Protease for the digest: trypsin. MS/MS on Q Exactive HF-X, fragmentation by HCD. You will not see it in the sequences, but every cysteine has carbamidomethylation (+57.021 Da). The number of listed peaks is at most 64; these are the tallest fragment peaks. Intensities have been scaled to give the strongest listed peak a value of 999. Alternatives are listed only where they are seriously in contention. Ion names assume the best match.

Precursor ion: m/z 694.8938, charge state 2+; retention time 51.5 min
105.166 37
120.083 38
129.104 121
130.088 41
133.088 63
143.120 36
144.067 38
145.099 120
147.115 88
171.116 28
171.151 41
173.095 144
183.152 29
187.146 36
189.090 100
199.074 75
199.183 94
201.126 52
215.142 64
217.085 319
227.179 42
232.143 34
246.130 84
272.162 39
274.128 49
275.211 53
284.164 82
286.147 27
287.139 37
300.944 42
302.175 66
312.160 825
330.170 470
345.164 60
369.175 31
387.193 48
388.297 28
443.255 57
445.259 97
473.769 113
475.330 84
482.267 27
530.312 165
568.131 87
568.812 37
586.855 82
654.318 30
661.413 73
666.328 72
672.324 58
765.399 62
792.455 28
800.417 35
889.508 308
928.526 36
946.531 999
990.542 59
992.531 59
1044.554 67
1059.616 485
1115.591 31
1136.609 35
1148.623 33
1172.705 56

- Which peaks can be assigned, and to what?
  129.104 (y1-H2O), 130.088 (y1-NH3), 143.120 (int IG-CO), 147.115 (y1), 171.116 (int IG), 187.146 (int TI-CO), 189.090 (a2), 199.074 (b2-H2O), 199.183 (int II-CO), 201.126 (int SL), 215.142 (int TI), 217.085 (b2), 227.179 (int II), 275.211 (y2), 302.175 (a3), 312.160 (b3-H2O), 330.170 (b3), 388.297 (y3), 443.255 (b4), 445.259 (y7²⁺), 473.769 (y8²⁺), 475.330 (y4), 482.267 (b5-H2O), 530.312 (y9²⁺), 586.855 (y10²⁺), 661.413 (y5), 792.455 (y6), 889.508 (y7), 928.526 (y8-H2O), 946.531 (y8), 1059.616 (y9), 1172.705 (y10)

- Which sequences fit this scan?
  1. DTIIGPMWSLKK 99%
Further peaks fit a co-eluting peptide: LEGVNLVYVGDGR, 2+, precursor 695.88. Ions: 232.143 (y2), 666.328 (y6), 765.399 (y7), 992.531 (y9), 1148.623 (y11)